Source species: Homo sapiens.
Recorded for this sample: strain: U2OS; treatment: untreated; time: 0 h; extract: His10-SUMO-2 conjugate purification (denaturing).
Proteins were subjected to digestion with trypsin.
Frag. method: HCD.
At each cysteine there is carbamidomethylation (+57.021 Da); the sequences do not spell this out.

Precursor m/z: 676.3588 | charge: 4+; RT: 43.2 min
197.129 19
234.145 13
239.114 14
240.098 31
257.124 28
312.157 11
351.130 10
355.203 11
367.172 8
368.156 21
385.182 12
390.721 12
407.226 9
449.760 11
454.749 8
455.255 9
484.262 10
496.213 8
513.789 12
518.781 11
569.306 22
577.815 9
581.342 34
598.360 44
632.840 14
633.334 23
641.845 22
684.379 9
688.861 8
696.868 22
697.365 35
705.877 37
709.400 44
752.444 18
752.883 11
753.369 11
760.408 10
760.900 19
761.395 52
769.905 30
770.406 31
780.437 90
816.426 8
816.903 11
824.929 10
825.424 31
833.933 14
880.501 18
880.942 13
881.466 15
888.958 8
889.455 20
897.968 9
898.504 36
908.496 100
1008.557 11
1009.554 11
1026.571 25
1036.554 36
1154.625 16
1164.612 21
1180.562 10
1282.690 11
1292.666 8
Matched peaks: 197.13 a2; 234.15 y2; 257.12 internal-QQ; 312.16 b3; 355.20 b6^2+; 385.18 internal-QQQ; 390.72 b7^2+; 407.23 b4-H2O; 449.76 y9^2+; 454.75 b8^2+; 455.26 b8^2+ M+1; 484.26 internal-RQAQ; 513.79 y10^2+; 518.78 b9^2+; 569.31 y11-NH3^2+; 577.82 y11^2+; 581.34 b5; 598.36 y6; 632.84 y12-H2O^2+; 633.33 y12-NH3^2+; 641.85 y12^2+; 696.87 y13-H2O^2+; 697.37 y13-NH3^2+; 705.88 y13^2+; 709.40 b6; 752.44 a7; 760.90 y14-H2O^2+; 761.40 y14-NH3^2+; 769.91 y14^2+; 770.41 y14^2+ M+1; 780.44 b7; 824.93 y15-H2O^2+; 825.42 y15-NH3^2+; 833.93 y15^2+; 880.50 y9-H2O; 888.96 y16-H2O^2+; 889.46 y16-NH3^2+; 897.97 y16^2+; 898.50 y9; 908.50 b8; 1008.56 y10-H2O; 1009.55 y10-NH3; 1026.57 y10; 1036.55 b9; 1154.63 y11; 1164.61 b10; 1282.69 y12; 1292.67 b11
Rank 1: [-17.0265]-QISLRQAQQQQQQQQGSRPPGLSK
P(correct): 99%
PTMs: cyclisation to pyroglutamate on the N-terminus; Elemental formula: C112H188N40O38; Calculated mass: 2701.4008 Da; Error: +1.9 ppm; Matched intensity: 85%; Bond coverage: 14 of 23; Source protein: MAX gene-associated protein (MGA, Q8IWI9); Location: 967-990; Organism: Homo sapiens; Precursor neutral mass: 2701.406 Da; Order not shown by the fragments: Q1-S3, L4-R5, G16-R18, P19-L22, S23-K24